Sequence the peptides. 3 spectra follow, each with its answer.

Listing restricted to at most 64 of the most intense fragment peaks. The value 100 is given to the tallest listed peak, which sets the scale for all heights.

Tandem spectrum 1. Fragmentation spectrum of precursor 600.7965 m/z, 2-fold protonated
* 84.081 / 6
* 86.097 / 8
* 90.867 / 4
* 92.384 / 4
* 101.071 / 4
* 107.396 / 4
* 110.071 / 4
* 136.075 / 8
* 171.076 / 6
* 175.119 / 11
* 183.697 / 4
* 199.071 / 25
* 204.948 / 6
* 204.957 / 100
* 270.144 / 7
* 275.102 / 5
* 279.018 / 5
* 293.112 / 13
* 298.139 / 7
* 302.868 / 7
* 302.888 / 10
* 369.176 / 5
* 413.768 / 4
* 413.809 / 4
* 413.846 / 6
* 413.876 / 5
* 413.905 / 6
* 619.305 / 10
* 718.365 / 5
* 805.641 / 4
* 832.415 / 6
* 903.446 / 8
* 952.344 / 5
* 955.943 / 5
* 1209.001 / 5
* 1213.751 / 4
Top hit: [Delta:H(2)C(2)]-DGVANVSIEDR, fairly confident, 85%
Peak annotations: immonium L/I (86.097) | a2+ (171.076) | y1+ (175.119) | b2+ (199.071) | a3+ (270.144) | b3+ (298.139) | b4+ (369.176) | y5+ (619.305) | y6+ (718.365) | y7+ (832.415) | y8+ (903.446)

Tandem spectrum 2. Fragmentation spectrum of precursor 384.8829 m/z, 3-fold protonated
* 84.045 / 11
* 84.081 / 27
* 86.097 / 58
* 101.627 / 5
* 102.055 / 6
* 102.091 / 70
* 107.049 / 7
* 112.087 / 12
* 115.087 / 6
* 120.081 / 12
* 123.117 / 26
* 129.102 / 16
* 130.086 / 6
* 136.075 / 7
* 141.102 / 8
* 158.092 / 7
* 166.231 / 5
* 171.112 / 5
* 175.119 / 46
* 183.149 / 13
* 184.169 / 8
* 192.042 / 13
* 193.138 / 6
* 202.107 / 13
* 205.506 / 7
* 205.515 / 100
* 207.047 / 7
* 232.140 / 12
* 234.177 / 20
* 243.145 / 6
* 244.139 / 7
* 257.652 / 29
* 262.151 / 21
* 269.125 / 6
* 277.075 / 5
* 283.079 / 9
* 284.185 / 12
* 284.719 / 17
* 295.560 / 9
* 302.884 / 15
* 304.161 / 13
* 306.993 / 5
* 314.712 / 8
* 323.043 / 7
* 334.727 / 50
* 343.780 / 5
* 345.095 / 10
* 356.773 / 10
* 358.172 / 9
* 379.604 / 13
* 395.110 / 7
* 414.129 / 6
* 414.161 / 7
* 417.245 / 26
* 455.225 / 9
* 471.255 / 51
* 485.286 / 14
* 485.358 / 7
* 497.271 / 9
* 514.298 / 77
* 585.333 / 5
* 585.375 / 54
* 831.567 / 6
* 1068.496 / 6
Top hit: NKDLPAPIER, confident, 99%
Peak annotations: immonium E-H2O (84.045) | immonium K-NH3 (84.081) | immonium L/I (86.097) | immonium E (102.055) | immonium R-NH3 (112.087) | y1-NH3+ (158.092) | y1+ (175.119) | b2+ (243.145) | y4++ (257.652) | y2+ (304.161) | b3+ (358.172) | y3+ (417.245) | b4+ (471.255) | y4-NH3+ (497.271) | y4+ (514.298) | y5+ (585.333)

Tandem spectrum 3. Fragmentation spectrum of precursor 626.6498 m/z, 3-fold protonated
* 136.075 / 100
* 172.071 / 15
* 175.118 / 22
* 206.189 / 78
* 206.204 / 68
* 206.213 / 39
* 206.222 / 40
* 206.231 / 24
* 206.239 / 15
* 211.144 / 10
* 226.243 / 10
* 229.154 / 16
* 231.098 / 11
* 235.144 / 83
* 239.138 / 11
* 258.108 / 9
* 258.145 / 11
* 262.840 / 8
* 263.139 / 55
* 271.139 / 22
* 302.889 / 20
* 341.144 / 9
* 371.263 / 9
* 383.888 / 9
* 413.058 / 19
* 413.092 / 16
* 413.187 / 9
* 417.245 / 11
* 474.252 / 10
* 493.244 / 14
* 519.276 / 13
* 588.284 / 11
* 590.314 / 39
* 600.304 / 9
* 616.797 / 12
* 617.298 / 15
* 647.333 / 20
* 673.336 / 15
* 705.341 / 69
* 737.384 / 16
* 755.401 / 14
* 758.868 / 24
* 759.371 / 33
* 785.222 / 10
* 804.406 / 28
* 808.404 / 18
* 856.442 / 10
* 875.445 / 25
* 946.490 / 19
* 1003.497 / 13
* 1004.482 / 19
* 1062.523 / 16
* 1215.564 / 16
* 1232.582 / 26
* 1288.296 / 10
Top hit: VYVGNLGNN[Deamidated]GNKTELER, fairly confident, 85% or VYVGNLGN[Deamidated]NGNKTELER, doubtful, 10%
The fragments leave the site open.
Peak annotations (first sequence): immonium Y (136.075) | y1+ (175.118) | a2+ (235.144) | b2+ (263.139) | int. VGN (271.139) | y3+ (417.245) | y10++ (588.284) | y11++ (616.797) | y11++ isotope (617.298) | y5+ (647.333) | y12++ (673.336) | y14++ (758.868) | y14++ isotope (759.371) | y15++ (808.404) | y8+ (946.490) | y11-NH3+ (1215.564) | y11+ (1232.582)

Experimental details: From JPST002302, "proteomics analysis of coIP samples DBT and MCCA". Source species: Mus musculus. Co-immunoprecipitation proteomics from mouse hearts to examine interaction partners of BCKDH complex component DBT and of MCCA in wild type versus mitolnc-deficient mice. Specific antibody pull-downs are compared with IgG control pull-downs, with three biological replicates per group, each analysed as several runs. Heart lysates in RIPA buffer immunoprecipitated with anti-DBT, anti-MCCA or IgG on protein G beads; tryptic peptides analysed label-free by nanoLC C18 on Q Exactive HF, positive ESI, data-dependent acquisition. The sample: genotype: wild type; treatment: IgG control pull-down. Digestion protease: trypsin. The method of fragmentation was HCD.